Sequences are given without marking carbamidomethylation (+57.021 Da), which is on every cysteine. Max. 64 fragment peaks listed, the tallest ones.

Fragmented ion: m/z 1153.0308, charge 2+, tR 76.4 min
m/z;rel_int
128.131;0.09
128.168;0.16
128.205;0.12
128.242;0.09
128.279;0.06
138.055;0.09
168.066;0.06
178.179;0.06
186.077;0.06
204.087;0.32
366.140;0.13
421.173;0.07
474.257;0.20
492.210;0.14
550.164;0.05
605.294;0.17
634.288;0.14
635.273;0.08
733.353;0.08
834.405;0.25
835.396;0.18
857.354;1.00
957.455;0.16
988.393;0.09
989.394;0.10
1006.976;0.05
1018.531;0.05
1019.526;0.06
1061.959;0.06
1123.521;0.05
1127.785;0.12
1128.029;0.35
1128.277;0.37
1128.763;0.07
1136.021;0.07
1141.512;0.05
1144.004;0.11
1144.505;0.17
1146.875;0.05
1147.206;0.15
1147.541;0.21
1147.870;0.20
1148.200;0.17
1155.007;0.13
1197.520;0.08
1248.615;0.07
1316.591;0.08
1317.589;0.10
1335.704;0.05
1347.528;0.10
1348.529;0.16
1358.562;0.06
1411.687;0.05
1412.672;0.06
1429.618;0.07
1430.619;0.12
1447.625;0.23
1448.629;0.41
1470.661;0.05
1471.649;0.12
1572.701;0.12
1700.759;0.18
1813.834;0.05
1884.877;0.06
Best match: unidentified
Observed mass: 2304.047 Da

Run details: The protein sample was treated with trypsin for digestion. Spectra were acquired by HCD fragmentation; the instrument was Orbitrap Fusion Lumos.